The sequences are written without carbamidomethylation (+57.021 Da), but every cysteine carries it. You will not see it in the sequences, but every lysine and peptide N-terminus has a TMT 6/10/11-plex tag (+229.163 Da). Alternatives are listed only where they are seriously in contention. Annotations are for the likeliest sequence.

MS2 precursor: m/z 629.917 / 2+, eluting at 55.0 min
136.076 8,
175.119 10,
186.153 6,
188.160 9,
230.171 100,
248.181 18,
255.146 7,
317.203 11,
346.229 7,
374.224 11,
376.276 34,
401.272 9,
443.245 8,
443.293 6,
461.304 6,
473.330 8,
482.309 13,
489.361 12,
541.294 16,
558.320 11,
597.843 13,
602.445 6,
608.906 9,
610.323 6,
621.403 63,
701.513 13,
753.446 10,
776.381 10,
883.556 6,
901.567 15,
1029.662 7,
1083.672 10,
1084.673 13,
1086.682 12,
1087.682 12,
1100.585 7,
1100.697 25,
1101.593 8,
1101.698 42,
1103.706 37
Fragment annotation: 230.17 [tag ion], 376.28 [y1+], 443.29 [b2+], 489.36 [y2+], 541.29 [b3-NH3+], 558.32 [b3+], 602.45 [y3+], 621.40 [p-NH3++], 701.51 [y4+], 753.45 [b5-NH3+], 883.56 [b6+]
Possible identities:
1. GRDVILK (firm, 99%)
PTMs: only the fixed ones; Chemical formula: C51[13C]8H105N13[15N]2O14; Intensity explained: 44%; Backbone bonds with an ion: 5 of 6; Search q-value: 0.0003

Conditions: The sample comes from Mus musculus. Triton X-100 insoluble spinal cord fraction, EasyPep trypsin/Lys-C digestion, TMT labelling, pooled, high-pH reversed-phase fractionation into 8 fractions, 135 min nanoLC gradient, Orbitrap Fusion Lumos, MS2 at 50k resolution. The sample: material: spinal cord, Triton X-100 insoluble fraction; extract: 0.5% Triton X-100 insoluble fraction. The digestion used trypsin. MS instrument: Orbitrap Fusion Lumos.